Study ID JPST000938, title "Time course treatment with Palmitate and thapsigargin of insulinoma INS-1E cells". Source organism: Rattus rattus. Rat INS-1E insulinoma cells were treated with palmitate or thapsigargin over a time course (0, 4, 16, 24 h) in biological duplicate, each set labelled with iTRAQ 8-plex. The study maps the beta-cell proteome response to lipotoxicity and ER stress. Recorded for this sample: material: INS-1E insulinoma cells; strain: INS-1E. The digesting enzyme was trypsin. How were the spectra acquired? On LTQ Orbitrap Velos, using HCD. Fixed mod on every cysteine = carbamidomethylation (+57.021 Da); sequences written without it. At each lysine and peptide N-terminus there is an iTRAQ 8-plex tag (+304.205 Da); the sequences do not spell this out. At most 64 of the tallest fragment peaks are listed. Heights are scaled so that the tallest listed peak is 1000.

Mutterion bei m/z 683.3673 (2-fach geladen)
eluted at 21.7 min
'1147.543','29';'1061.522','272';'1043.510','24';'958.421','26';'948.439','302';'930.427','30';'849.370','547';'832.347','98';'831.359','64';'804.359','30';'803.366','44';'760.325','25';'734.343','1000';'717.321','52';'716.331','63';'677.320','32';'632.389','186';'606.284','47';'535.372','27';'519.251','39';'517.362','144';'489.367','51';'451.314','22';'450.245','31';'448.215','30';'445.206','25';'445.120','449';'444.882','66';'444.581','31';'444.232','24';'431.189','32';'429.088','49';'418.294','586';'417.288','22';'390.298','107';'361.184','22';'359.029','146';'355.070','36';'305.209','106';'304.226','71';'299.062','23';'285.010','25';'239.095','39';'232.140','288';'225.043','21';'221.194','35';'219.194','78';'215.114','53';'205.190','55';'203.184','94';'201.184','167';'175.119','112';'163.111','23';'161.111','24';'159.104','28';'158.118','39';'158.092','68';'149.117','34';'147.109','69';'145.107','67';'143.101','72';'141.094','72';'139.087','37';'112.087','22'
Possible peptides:
  LVN(deam)GASASEGR (prob. 99%)
Elemental formula: C49[13C]7H96N17[15N]O21 | Mass error: -0.2 ppm | Source protein: Galectin-3-binding protein (Lgals3bp, O70513) | Observed mass: 1364.720 Da
Peak identities:
Imm-R-NH3: 112.087
y1-NH3+: 158.092
y1+: 175.119
y2-NH3+: 215.114
y2+: 232.140
whole tag: 305.209
y3+: 361.184
a1+: 390.298
b1+: 418.294
y4-NH3+: 431.189
y4+: 448.215
a2+: 489.367
b2+: 517.362
y5+: 519.251
y6+: 606.284
b3+: 632.389
y7+: 677.320
y8-H2O+: 716.331
y8-NH3+: 717.321
y8+: 734.343
y9-H2O+: 831.359
y9-NH3+: 832.347
y9+: 849.370
y10-H2O+: 930.427
y10+: 948.439